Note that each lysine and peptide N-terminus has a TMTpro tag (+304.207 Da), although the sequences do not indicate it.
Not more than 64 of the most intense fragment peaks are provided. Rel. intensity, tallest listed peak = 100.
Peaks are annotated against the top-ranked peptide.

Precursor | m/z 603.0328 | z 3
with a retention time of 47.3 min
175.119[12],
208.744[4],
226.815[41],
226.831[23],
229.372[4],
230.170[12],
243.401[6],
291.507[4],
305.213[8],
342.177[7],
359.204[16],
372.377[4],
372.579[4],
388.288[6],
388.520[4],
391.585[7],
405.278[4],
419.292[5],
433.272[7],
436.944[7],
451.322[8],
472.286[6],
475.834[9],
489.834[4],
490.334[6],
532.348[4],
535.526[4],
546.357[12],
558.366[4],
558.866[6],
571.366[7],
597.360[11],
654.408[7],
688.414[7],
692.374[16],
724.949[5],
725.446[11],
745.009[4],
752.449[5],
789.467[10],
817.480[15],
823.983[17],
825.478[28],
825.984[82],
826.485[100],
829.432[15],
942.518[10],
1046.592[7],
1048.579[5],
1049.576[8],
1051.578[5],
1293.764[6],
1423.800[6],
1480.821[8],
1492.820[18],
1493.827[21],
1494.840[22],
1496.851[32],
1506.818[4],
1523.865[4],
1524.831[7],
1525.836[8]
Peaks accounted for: 175.119: y1, 359.204: y3, 472.286: y4, 692.374: y6, 829.432: y7, 942.518: y8, 433.272: b1, 489.834: b3++, 558.366: b4++, 724.949: b7++, 342.177: y3-NH3, 405.278: a1, 597.360: prec-NH3+++, 305.213: tag ion, 558.866: b4++ 13C
Call: QKLHGYLPSR [99%]
Modified residues: only the fixed ones | Chemical formula: C70[13C]14H137N19[15N]4O20 | Calculated monoisotopic mass: 1806.0761 Da | Residues the ladder does not order: G5-Y6, P8-S9

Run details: For digestion, trypsin was used. The instrument in this experiment was Orbitrap Fusion Lumos.